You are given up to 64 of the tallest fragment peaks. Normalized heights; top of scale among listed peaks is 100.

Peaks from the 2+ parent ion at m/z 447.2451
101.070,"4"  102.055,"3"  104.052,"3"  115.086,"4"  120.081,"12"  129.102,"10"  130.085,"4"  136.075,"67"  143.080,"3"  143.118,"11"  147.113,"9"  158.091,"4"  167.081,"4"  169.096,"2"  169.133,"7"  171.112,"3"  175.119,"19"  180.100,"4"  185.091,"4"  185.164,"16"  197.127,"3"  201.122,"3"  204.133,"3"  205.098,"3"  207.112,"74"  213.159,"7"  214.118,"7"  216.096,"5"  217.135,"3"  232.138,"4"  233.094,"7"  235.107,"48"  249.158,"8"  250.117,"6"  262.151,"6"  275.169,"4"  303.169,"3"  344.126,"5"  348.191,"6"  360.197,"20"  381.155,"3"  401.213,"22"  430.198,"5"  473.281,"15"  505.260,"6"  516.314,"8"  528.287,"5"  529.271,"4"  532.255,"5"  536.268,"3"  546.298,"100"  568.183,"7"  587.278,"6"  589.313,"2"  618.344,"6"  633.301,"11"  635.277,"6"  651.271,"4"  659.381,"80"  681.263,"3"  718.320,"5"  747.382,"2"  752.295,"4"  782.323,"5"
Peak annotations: y1 +R = 175.119; y2 +G = 232.138; y3 +Q = 360.197; y5 +VS = 546.298; y6 +I = 659.381; b2 +AY = 235.107; b3 +I = 348.191; y1-NH3 = 158.091; y4-NH3 = 430.198; y5-H2O = 528.287; y5-NH3 = 529.271; a2 = 207.112; internal IV-CO = 185.164; internal IV = 213.159; internal SQ = 216.096; Q immonium = 101.070; Y immonium = 136.075
Candidates: {"AYIVSQGR": 0.99}
Calculated monoisotopic mass: 892.4767 Da
Intensity explained: 64%
Protein match: Lipopolysaccharide export system ATP-binding protein LptB (VC_2528, H9L4Q7)
Measured neutral mass: 892.476 Da
Order not fixed by the main ion series: A1-Y2, V4-S5

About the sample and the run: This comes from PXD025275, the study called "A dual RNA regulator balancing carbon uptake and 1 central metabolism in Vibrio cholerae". Taxon: Vibrio cholerae O1 biovar El Tor str. N16961. Sample details: material: cell lysate immunoprecipitate; genotype: wild type with SPA-tagged vcdP over-expression plasmid; treatment: anti-FLAG pull-down; medium: LB; time: mid-log phase. Peptides were generated by digestion with trypsin. Tandem mass spectra were obtained on Q Exactive Plus by means of HCD fragmentation.